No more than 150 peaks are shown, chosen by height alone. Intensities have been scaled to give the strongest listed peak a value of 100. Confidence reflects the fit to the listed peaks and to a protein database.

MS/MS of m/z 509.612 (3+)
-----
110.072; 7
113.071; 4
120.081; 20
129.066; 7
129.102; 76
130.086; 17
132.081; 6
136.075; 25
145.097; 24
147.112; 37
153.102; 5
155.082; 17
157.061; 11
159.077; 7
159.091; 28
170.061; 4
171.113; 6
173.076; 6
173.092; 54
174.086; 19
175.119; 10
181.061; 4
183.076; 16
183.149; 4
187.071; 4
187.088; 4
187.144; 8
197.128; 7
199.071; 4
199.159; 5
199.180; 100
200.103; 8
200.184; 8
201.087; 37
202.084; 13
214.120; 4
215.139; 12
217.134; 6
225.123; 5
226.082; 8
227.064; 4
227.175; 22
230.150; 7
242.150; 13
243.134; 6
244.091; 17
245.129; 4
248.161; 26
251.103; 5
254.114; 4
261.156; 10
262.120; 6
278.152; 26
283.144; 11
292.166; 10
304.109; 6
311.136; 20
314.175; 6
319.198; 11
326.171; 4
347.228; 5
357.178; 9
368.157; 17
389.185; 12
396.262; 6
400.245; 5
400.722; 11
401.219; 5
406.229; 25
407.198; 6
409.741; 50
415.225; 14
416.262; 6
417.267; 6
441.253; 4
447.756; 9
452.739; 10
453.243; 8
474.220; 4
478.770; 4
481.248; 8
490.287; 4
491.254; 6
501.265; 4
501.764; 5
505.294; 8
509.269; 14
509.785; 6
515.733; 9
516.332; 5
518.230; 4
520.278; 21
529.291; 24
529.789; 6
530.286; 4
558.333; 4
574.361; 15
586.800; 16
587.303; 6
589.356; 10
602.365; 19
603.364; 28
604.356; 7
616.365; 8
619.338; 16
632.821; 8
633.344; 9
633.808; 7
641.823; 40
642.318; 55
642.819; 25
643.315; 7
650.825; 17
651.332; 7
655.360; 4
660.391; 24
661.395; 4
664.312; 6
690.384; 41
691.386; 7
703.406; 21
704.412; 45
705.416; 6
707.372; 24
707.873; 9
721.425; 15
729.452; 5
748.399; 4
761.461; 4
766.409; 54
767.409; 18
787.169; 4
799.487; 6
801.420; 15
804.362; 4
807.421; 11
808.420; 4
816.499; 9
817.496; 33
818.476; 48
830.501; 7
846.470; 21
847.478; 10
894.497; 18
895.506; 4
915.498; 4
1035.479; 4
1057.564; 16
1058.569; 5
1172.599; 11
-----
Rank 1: ILQDYKFNVSATK
Chance of being right: 0.99
Mods: none
Explained intensity: 40%
Bonds covered: 12 of 12
Observed mass: 1525.814 Da
Residues whose order the peaks leave open: none
Assigned peaks:
mz,ion
120.081,immonium F
129.102,y1-H2O
130.086,y1-NH3
136.075,immonium Y
147.112,y1
199.180,a2
200.184,a2 M+1
227.175,b2
230.150,y2-H2O
248.161,y2
319.198,y3
357.178,internal LQD
406.229,y4
447.756,y8^2+
505.294,y5
520.278,y9-H2O^2+
529.291,y9^2+
529.789,y9^2+ M+1
530.286,y9^2+ M+2
586.800,y10^2+
587.303,y10^2+ M+1
619.338,y6
641.823,y11-H2O^2+
642.318,y11-NH3^2+
642.819,y11-NH3^2+ M+1
643.315,y11-NH3^2+ M+2
650.825,y11^2+
651.332,y11^2+ M+1
707.372,y12^2+
707.873,y12^2+ M+1
748.399,y7-H2O
766.409,y7
767.409,y7 M+1
894.497,y8
895.506,y8 M+1
1057.564,y9
1058.569,y9 M+1
1172.599,y10

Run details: Species: Maribacter sp. MAR_2009_72. Sample conditions: strain: MAR_2009_72 (DSM 29384); material: cells; medium: HaHa_100V with 0.3 g/L casamino acids; treatment: galactose; dose: 2 g/L; time: harvest at OD600 0.25. Cleavage enzyme: trypsin. The mass spectrometer used was Q Exactive HF, with HCD as the fragmentation method.